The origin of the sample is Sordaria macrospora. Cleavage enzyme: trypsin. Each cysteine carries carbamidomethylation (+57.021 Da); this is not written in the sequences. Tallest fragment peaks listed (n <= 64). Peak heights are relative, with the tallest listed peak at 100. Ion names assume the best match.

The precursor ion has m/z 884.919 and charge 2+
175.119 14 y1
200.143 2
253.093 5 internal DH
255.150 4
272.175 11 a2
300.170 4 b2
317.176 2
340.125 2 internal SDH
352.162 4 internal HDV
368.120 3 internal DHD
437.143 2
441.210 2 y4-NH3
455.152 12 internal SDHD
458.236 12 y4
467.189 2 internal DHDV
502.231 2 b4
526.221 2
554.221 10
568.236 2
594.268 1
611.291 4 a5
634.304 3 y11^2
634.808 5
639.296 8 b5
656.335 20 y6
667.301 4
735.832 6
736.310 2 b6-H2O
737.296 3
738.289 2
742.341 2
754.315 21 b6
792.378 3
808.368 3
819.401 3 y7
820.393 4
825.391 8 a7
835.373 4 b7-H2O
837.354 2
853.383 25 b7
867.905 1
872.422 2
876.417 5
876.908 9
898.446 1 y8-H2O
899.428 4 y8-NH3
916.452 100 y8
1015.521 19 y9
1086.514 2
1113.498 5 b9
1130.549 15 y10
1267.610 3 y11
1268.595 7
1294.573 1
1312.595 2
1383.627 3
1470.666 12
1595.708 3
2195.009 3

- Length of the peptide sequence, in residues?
  Residue count: 15.

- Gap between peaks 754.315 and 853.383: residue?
  The gap comes to 99.068. The residue that fits is valine (V), residue mass 99.068.

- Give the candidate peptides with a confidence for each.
  - WLSDHDVPYPTPADR (high, 99%)

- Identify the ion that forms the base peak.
  The signal at m/z 916.452 is annotated y8: the last 8 residues (PYPTPADR), charge 1+.